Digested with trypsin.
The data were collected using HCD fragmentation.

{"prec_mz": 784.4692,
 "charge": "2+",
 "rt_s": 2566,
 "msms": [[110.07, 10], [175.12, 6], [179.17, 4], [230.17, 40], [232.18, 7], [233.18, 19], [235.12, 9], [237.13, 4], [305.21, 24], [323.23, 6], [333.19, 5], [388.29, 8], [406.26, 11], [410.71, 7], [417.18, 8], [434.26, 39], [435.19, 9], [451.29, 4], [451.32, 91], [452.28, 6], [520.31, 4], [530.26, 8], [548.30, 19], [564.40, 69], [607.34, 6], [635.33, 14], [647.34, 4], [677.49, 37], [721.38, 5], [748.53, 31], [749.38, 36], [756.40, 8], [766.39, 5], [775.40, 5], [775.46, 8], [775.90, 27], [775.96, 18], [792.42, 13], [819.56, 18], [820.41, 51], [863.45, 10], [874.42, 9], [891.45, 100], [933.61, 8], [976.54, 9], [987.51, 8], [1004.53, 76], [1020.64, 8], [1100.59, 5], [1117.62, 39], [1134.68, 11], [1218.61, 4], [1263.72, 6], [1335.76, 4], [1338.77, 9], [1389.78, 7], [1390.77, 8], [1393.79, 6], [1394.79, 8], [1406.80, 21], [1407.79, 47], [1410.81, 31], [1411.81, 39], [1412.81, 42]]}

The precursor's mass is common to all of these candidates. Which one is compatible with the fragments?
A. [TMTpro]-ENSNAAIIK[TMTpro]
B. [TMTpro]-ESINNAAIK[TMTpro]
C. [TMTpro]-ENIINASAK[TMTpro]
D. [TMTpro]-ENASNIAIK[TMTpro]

[TMTpro]-ENSNAAIIK[TMTpro], candidate A. In terms of matched b and y ions, the counts are 16 for A, 6 for B, 6 for C and 10 for D.

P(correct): 0.99
Marked peaks: 305.21 -> tag ion; 406.26 -> a1; 434.26 -> b1; 451.32 -> y1; 520.31 -> a2; 548.30 -> b2; 564.40 -> y2; 607.34 -> a3; 635.33 -> b3; 677.49 -> y3; 721.38 -> a4; 748.53 -> y4; 749.38 -> b4; 775.46 -> parent-H2O++; 775.96 -> parent-NH3++; 792.42 -> a5; 819.56 -> y5; 820.41 -> b5; 863.45 -> a6; 874.42 -> b6-NH3; 891.45 -> b6; 933.61 -> y6; 976.54 -> a7; 987.51 -> b7-NH3; 1004.53 -> b7; 1020.64 -> y7; 1100.59 -> b8-NH3; 1117.62 -> b8; 1134.68 -> y8